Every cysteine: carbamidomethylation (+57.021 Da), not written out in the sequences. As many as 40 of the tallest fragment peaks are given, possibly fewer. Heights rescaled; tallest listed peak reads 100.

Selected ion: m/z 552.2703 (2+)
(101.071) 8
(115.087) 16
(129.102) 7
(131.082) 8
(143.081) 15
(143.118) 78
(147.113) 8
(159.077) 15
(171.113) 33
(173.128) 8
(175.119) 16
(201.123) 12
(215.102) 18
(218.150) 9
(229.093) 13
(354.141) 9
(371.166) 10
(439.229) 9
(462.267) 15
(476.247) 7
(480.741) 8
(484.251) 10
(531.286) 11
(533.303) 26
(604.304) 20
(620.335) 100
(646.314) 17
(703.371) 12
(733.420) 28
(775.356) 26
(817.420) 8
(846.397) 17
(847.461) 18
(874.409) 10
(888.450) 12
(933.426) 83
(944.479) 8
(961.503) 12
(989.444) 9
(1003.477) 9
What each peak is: 933.426 is y8; 143.118 is a2; 171.113 is b2; 775.356 is y6; 846.397 is y7; 646.314 is y5; 175.119 is y1; 531.286 is y4; 101.071 is immonium Q
Sequence: AVSAEDLQDR 99%
PTMs: none
Chemical formula: C44H74N14O19
Mass error: +0.5 ppm
Intensity explained: 38%
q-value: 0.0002
Order taken from the database: A1-V2, L7-D9
Probable co-eluting peptide: AANNLSASSLR (2+, m/z 552.29): 143.081 is b2; 371.166 is b4; 462.267 is y4; 484.251 is b5; 533.303 is y5; 620.335 is y6; 733.420 is y7; 847.461 is y8; 961.503 is y9

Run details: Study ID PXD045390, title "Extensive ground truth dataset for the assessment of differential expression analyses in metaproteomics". Protease for the digest: trypsin. Instrument: Orbitrap Exploris 480, HCD.